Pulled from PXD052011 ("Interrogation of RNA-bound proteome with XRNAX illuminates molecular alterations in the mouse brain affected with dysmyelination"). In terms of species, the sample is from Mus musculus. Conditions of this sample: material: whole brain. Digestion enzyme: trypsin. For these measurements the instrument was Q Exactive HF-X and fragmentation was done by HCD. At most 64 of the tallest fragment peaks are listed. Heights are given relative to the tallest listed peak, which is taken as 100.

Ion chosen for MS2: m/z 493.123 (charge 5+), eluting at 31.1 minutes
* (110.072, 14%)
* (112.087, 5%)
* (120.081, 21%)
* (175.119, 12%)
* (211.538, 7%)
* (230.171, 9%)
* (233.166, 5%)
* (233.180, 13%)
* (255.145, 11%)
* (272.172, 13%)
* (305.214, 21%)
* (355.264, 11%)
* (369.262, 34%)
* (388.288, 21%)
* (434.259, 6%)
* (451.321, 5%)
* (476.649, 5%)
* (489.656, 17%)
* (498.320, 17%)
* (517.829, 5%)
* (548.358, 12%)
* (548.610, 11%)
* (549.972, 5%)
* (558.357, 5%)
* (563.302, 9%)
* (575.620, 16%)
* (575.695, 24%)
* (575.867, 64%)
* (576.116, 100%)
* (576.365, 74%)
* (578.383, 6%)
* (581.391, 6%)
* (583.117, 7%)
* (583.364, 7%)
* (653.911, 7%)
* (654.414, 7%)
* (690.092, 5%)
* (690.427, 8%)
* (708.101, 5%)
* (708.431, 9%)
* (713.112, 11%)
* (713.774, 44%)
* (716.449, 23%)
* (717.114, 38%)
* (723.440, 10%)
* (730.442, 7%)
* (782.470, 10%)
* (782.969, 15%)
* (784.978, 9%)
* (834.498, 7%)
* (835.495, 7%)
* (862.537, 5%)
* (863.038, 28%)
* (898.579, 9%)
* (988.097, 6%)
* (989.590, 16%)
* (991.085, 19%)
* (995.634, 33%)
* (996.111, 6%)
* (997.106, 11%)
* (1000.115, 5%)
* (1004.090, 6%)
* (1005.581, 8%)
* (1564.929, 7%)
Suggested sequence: [+304.2071]-K[+304.2071]PAEK[+304.2071]PPPK[+304.2071]PR [99%]
Modified residues: a TMTpro tag on the N-terminus, a TMTpro tag on K1, a TMTpro tag on K5 and a TMTpro tag on K9 | Formula: C89[13C]28H197N21[15N]8O26 | Theoretical neutral mass: 2460.5687 Da | Source protein: Hepatoma-derived growth factor-related protein 2 (Hdgfl2, Q3UMU9) | Location: 280-290 | Residues the ladder does not order: P2-E4, P7-K9
Ion assignments: 112.087 = imm R-NH3, 175.119 = y1+, 255.145 = y2-NH3+, 272.172 = y2+, 305.214 = tag ion, 369.262 = b1++, 476.649 = y7+++, 489.656 = b5+++, 498.320 = y6++, 517.829 = b4++, 575.695 = y10+++, 730.442 = int. PAEK[+304.2071], 863.038 = y10++, 898.579 = y5+, 995.634 = y6+